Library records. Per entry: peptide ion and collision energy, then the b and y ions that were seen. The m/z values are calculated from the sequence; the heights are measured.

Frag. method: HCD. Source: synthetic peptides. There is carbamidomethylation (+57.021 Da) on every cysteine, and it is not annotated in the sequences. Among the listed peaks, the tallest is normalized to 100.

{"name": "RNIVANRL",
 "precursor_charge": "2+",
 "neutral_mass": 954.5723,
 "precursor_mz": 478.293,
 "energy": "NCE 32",
 "mz_array": [132.102, 384.235, 412.746, 473.283, 483.304, 554.341, 572.352, 668.384, 685.436, 799.478],
 "intensity_array": [27.9, 47.5, 100.0, 31.2, 83.6, 70.5, 86.9, 77.1, 54.1, 91.8],
 "annotation": ["y1", "b3", "b7++", "y4", "b4", "b5", "y5", "b6", "y6", "y7"]}

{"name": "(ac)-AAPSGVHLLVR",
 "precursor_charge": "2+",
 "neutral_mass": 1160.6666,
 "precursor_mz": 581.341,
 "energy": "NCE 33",
 "mz_array": [175.119, 185.092, 274.187, 282.145, 319.211, 368.745, 387.271, 397.256, 426.198, 440.772, 489.298, 500.355, 524.817, 637.414, 662.326, 736.483, 775.410, 793.504, 880.536, 977.589, 1048.626],
 "intensity_array": [10.0, 11.0, 4.0, 2.0, 9.0, 2.0, 8.0, 8.0, 1.0, 16.0, 100.0, 11.0, 16.0, 28.0, 3.0, 5.0, 1.0, 14.0, 25.0, 30.0, 1.0],
 "annotation": ["y1", "b2", "y2", "b3", "y5++", "y6++", "y3", "y7++", "b5", "y8++", "y9++", "y4", "y10++", "y5", "b7", "y6", "b8", "y7", "y8", "y9", "y10"]}

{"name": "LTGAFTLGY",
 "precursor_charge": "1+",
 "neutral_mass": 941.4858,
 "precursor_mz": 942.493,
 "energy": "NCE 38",
 "mz_array": [182.081, 215.139, 239.103, 272.160, 343.198, 352.187, 490.266, 591.314],
 "intensity_array": [32.7, 100.0, 49.1, 83.6, 52.7, 18.2, 10.9, 16.4],
 "annotation": ["y1", "b2", "y2", "b3", "b4", "y3", "b5", "b6"]}

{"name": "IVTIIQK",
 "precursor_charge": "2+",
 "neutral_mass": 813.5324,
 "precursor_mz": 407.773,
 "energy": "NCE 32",
 "mz_array": [147.113, 213.160, 275.171, 314.207, 388.255, 427.292, 501.340, 602.387, 701.456],
 "intensity_array": [15.0, 31.0, 49.0, 11.0, 66.0, 5.0, 15.0, 100.0, 32.0],
 "annotation": ["y1", "b2", "y2", "b3", "y3", "b4", "y4", "y5", "y6"]}

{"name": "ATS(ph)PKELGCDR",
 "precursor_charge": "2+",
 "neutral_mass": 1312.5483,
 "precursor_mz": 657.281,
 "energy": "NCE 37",
 "mz_array": [173.092, 175.119, 290.146, 340.090, 439.213, 450.177, 487.740, 507.198, 620.282, 749.325, 877.420, 974.472],
 "intensity_array": [2.0, 21.0, 2.0, 2.0, 14.0, 3.0, 65.0, 32.0, 45.0, 100.0, 20.0, 70.0],
 "annotation": ["b2", "y1", "y2", "b3", "y7++", "y3", "y8++", "y4", "y5", "y6", "y7", "y8"]}

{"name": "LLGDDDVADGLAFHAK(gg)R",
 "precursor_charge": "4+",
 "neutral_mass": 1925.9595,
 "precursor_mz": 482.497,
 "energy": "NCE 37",
 "mz_array": [175.119, 227.175, 258.145, 284.197, 313.180, 386.714, 399.224, 417.257, 422.233, 478.775, 488.294, 507.286, 514.251, 564.799, 600.318, 625.353, 629.278, 649.852, 728.346, 772.421, 843.458, 956.542, 1013.564, 1128.591, 1199.628],
 "intensity_array": [20.0, 22.0, 7.0, 5.0, 47.0, 25.0, 7.0, 17.0, 34.0, 12.0, 72.0, 36.0, 11.0, 35.0, 25.0, 100.0, 39.0, 1.0, 5.0, 76.0, 67.0, 3.0, 6.0, 3.0, 2.0],
 "annotation": ["y1", "b2", "y5+++", "b3", "y4++", "y5++", "b4", "y2", "y6++", "y7++", "y3", "y8++", "b5", "y9++", "y10++", "y4", "b6", "y11++", "b7", "y5", "y6", "y7", "y8", "y9", "y10"]}